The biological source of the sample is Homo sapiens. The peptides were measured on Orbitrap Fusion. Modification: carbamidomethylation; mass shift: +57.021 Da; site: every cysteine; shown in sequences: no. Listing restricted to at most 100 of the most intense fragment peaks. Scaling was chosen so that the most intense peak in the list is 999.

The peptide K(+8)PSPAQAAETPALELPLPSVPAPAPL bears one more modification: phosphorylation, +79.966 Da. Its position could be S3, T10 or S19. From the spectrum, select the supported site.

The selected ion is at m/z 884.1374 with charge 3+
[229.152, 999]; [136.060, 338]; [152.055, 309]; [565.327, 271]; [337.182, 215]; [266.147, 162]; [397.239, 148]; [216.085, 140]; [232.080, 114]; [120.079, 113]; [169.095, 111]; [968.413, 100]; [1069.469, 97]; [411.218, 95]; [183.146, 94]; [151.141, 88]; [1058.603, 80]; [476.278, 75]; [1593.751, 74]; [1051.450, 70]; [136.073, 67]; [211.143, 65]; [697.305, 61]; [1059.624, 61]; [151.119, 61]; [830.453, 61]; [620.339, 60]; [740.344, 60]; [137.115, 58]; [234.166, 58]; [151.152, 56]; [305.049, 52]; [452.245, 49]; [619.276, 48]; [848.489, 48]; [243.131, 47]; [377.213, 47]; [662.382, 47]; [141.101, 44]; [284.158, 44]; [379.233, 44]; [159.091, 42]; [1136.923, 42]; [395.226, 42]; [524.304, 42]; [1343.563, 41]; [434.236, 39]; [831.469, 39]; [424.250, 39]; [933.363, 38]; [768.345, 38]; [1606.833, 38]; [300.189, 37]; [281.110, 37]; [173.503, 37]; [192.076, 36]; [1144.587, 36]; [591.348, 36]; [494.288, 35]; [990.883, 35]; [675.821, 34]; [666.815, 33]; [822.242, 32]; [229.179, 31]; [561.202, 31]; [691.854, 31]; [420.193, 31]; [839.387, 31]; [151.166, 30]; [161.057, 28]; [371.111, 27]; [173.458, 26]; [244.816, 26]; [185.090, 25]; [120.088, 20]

Looking at b6 at 697.305, b7 at 768.345 and b9 at 968.413, the match is with S3, not with T10. Agreement with b9 at 968.413, y11 at 1058.603 and b10 at 1069.469 is found for S3 but not for S19. It is on S3, making the peptide K(+8)PS(ph)PAQAAETPALELPLPSVPAPAPL.

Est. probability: 99%
Annotation:
ion	m/z
b3-H2O^2+	192.076
y2-H2O	211.143
y2	229.152
b2	234.166
internal-PAP	266.147
internal-PSV	284.158
y3	300.189
internal-PAPA	337.182
y4-H2O	379.233
internal-PLPS	395.226
y4	397.239
internal-PALE	411.218
b8^2+	420.193
internal-PAPAP	434.236
internal-PSVPA	452.245
internal-PLPSV	494.288
internal-PALEL	524.304
internal-PS(ph)PAQ	561.202
y6	565.327
internal-PLPSVP	591.348
b12^2+	619.276
b13-H2O^2+	666.815
b13^2+	675.821
b6	697.305
b14^2+	740.344
b7	768.345
y9-H2O	830.453
y9-H2O isotope	831.469
b8	839.387
y9	848.489
b9	968.413
b10-H2O	1051.450
y11	1058.603
y11 isotope	1059.624
b10	1069.469